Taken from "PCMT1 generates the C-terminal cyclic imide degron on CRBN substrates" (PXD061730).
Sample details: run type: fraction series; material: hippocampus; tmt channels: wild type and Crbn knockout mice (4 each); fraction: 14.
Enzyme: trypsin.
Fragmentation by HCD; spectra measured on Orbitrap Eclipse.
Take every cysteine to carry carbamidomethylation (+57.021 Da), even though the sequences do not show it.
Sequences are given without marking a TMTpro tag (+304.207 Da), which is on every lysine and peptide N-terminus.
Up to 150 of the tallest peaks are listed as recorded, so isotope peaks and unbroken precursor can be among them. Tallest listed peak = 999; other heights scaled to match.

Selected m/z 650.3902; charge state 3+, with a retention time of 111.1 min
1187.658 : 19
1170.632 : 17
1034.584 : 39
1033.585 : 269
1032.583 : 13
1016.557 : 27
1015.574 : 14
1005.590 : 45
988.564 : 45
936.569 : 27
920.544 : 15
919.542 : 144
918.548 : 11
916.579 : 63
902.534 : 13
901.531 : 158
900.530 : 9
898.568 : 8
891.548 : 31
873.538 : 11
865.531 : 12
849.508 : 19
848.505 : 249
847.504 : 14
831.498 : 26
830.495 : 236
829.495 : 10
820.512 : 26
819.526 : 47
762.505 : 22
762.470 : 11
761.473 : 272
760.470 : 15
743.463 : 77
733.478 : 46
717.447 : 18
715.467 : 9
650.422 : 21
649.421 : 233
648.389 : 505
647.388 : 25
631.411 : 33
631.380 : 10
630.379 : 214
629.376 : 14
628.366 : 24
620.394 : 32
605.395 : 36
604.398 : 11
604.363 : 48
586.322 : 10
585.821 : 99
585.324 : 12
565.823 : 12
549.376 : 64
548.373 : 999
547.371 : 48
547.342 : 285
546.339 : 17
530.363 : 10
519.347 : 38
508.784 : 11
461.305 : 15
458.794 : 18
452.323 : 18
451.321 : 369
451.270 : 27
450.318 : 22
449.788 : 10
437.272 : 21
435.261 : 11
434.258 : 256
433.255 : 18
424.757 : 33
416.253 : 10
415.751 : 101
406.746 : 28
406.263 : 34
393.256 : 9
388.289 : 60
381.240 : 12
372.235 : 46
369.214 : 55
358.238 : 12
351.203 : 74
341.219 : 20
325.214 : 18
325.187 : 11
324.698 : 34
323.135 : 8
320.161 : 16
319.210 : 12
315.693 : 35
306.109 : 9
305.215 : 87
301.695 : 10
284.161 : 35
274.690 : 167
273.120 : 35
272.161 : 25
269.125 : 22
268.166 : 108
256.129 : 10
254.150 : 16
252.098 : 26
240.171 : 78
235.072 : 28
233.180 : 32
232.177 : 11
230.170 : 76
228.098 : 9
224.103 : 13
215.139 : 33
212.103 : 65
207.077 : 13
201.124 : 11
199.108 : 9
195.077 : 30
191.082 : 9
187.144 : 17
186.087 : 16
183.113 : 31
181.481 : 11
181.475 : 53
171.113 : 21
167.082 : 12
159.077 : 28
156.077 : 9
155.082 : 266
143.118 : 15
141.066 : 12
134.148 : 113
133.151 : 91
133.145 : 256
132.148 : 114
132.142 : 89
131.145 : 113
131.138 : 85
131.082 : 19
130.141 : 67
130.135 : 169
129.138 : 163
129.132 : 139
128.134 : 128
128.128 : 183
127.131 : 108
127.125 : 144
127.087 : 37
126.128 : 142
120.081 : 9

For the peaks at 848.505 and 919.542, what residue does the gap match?
Observed difference: 71.037. Matching residue: alanine (A). Residue mass: 71.037.

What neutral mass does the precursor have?
First m/z − 1.00728, then × 3: 1948.149 Da.

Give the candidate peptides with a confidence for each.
{"ELTLSANPGITPK": "99%"}

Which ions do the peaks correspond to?
| m/z | ion |
|---|---|
| 451.321 | y1 |
| 548.373 | y2 |
| 274.690 | y2++ |
| 325.214 | y3++ |
| 762.505 | y4 |
| 819.526 | y5 |
| 916.579 | y6 |
| 458.794 | y6++ |
| 434.258 | b1 |
| 547.342 | b2 |
| 648.389 | b3 |
| 761.473 | b4 |
| 848.505 | b5 |
| 919.542 | b6 |
| 1033.585 | b7 |
| 1187.658 | b9 |
| 530.363 | y2-H2O |
| 631.411 | y3-H2O |
| 898.568 | y6-H2O |
| 449.788 | y6-H2O++ |
| 630.379 | b3-H2O |
| 743.463 | b4-H2O |
| 830.495 | b5-H2O |
| 901.531 | b6-H2O |
| 1015.574 | b7-H2O |
| 1016.557 | b7-NH3 |
| 1170.632 | b9-NH3 |
| 406.263 | a1 |
| 519.347 | a2 |
| 620.394 | a3 |
| 733.478 | a4 |
| 820.512 | a5 |
| 891.548 | a6 |
| 1005.590 | a7 |
| 127.087 | internal-PG-CO |
| 131.082 | internal-SA-CO |
| 141.066 | internal-SA-H2O |
| 143.118 | internal-GI-CO |
| 155.082 | internal-PG |
| 159.077 | internal-SA |
| 171.113 | internal-GI |
| 183.113 | internal-LS-H2O |
| 186.087 | internal-AN |
| 187.144 | internal-LT-CO |
| 199.108 | internal-TP |
| 201.124 | internal-LS |
| 212.103 | internal-NP |
| 215.139 | internal-LT |
| 254.150 | internal-LSA-H2O |
| 268.166 | internal-PGI |
| 269.125 | internal-NPG |
| 272.161 | internal-LSA |
| 273.120 | internal-SAN |
| 369.214 | internal-PGIT |
| 305.215 | tag ion |
| 126.128 | tag reporter |
| 127.125 | tag reporter |
| 127.131 | tag reporter |
| 128.128 | tag reporter |
| 128.134 | tag reporter |
| 129.132 | tag reporter |
| 129.138 | tag reporter |
| 130.135 | tag reporter |
| 130.141 | tag reporter |
| 131.138 | tag reporter |
| 131.145 | tag reporter |
| 132.142 | tag reporter |
| 132.148 | tag reporter |
| 133.145 | tag reporter |
| 133.151 | tag reporter |
| 134.148 | tag reporter |
| 435.261 | b1 M+1 |
| 452.323 | y1 M+1 |
| 549.376 | y2 M+1 |
| 631.380 | b3-H2O M+1 |
| 762.470 | b4 M+1 |
| 831.498 | b5-H2O M+1 |
| 849.508 | b5 M+1 |
| 902.534 | b6-H2O M+1 |
| 920.544 | b6 M+1 |
| 1034.584 | b7 M+1 |

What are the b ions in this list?
b1, b2, b3, b4, b5, b6, b7 and b9.

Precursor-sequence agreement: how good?
Using the theoretical m/z of 650.3903, one obtains an error of -0.1 ppm.

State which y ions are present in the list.
y1, y2, y3, y4, y5 and y6.